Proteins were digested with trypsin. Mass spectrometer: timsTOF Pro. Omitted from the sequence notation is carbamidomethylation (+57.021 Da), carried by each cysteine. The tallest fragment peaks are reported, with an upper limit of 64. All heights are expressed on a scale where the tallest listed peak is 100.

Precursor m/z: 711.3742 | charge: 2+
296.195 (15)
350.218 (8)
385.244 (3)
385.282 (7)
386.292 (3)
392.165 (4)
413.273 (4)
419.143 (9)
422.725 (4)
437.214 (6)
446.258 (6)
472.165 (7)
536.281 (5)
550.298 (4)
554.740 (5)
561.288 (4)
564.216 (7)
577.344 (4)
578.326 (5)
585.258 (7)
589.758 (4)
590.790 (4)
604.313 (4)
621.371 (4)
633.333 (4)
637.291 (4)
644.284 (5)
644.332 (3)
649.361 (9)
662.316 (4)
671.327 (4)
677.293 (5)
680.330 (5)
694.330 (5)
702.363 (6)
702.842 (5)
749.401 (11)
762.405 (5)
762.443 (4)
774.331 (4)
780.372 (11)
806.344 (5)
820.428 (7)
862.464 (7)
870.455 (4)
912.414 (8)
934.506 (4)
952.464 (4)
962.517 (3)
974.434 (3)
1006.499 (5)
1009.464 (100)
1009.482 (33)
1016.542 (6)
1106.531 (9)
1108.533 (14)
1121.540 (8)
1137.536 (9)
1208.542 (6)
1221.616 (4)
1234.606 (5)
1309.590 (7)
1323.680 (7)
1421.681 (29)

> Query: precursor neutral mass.
M = (m/z − 1.00728) × 2 = 1420.734 Da.

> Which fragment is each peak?
* 446.26 = y4
* 561.29 = y5
* 912.41 = y8
* 1009.46 = y9
* 1108.53 = y10
* 1221.62 = y11
* 413.27 = b4
* 296.20 = b3-H2O
* 385.28 = a4
* 702.36 = parent-H2O++
* 392.17 = int(PMY)
* 677.29 = int(PMYGDI)

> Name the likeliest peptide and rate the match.
VTLVPMYGDIEGK
Probability: 0.99